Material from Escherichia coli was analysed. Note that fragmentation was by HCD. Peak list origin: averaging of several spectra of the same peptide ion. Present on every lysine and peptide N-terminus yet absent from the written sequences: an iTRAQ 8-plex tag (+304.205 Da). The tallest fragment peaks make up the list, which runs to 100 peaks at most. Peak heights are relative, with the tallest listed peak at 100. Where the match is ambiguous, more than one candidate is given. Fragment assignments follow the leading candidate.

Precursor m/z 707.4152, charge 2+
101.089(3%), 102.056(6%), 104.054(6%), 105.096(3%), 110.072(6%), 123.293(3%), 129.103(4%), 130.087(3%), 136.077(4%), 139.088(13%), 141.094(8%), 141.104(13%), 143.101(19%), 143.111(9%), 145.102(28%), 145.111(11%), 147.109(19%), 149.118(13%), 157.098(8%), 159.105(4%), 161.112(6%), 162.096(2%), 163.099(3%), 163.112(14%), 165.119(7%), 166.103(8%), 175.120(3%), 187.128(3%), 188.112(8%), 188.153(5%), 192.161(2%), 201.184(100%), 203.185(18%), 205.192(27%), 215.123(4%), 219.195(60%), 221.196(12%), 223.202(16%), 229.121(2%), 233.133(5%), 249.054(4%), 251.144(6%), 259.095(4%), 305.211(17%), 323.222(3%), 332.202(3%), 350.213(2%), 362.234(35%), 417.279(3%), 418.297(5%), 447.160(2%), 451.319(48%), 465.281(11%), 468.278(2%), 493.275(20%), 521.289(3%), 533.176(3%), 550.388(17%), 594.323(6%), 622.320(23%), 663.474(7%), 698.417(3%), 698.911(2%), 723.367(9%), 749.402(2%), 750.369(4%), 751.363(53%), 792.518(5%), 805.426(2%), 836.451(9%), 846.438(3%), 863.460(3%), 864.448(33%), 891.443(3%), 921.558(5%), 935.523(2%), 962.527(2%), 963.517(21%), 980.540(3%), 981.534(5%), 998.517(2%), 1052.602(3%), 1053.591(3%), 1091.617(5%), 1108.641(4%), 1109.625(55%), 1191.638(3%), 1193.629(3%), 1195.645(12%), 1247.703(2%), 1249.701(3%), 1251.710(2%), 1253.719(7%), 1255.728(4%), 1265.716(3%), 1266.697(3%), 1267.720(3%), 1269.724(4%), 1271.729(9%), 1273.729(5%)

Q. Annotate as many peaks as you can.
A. 102.056 is immonium E; 104.054 is immonium M; 305.211 is whole tag; 362.234 is b1; 451.319 is y1; 465.281 is a2; 493.275 is b2; 550.388 is y2; 594.323 is a3; 622.320 is b3; 663.474 is y3; 698.417 is precursor-H2O++; 698.911 is precursor-NH3++; 723.367 is a4; 751.363 is b4; 792.518 is y4; 836.451 is a5; 846.438 is b5-H2O; 864.448 is b5; 921.558 is y5; 935.523 is a6; 963.517 is b6; 1052.602 is y6; 1053.591 is y6 M+1

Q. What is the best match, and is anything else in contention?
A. GMEEIVK
Match confidence: 0.99

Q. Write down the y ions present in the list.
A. y1, y2, y3, y4, y5 and y6.

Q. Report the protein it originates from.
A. Hydrogenase-2 large chain (hybC, P0ACE0), residues 40 to 46.